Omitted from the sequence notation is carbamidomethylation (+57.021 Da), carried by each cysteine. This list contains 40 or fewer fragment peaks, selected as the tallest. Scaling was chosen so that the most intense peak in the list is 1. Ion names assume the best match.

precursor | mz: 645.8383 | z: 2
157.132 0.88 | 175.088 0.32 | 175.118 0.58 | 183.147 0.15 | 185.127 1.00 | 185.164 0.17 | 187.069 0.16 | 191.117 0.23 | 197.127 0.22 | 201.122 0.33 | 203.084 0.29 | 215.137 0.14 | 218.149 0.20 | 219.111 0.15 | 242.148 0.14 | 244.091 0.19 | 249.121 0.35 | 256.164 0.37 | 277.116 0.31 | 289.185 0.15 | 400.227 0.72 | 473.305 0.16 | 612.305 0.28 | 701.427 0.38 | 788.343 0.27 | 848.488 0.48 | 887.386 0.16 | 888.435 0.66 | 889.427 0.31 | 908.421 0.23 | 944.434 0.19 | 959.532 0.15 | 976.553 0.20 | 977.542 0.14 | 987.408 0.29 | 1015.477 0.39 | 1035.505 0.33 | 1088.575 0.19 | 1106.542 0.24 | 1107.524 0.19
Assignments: y_2 (218.149) | y_3 (289.185) | y_5 (473.305) | y_9 (888.435) | y_10 (1035.505) | y_11 (1106.542) | b_2 (185.127) | b_3 (256.164) | y_2-NH3 (201.122) | a_2 (157.132)
Match: ALAFGDQDALAAK
Confidence in the match: very strong, 99%
Chemical formula: C57H91N15O19
Precursor mass error: +0.4 ppm
Matched intensity: 35%
Bond coverage: 6 of 12
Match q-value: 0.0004
Stretches of unproven order: A1-L2, G5-D8, A9-L10, A12-K13

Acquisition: The digesting enzyme was trypsin. The instrument used was Q Exactive.